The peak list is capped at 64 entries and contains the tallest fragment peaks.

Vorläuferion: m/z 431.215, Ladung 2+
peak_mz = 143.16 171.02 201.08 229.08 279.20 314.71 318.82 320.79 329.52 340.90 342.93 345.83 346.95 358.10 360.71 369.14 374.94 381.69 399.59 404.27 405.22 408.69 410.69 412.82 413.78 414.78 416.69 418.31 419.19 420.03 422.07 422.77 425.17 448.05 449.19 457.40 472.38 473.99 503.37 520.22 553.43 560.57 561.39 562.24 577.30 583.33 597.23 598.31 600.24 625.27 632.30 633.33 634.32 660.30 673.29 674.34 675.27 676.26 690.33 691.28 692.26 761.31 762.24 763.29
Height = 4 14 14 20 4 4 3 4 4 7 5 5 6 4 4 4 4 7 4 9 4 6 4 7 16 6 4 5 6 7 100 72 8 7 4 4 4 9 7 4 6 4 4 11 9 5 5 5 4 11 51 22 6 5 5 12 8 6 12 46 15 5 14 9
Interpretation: VAENWSR
Posterior probability: 95%
Not ruled out: none in contention
PTMs: none | Calculated monoisotopic mass: 860.4141 Da | Explained intensity: 31% | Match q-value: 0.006 | Protein's organism: Ceratopteris richardii | Measured neutral mass: 860.415 Da | Residues the ladder does not order: S6-R7
Ion assignments: {"b2": 171.02, "parent-H2O++": 422.07, "y3": 448.05, "y4": 562.24, "b5": 600.24, "y5-H2O": 673.29, "y5": 691.28, "y5 13C": 692.26, "y6": 762.24}

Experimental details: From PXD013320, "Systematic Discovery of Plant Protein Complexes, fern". Sample origin: Ceratopteris richardii. Sample details: run type: fraction series; material: frond extract; extract: native extract, size exclusion chromatography. The digesting enzyme was trypsin. Source instrument: Orbitrap Fusion. Expect fragment mass errors of up to 0.5 m/z.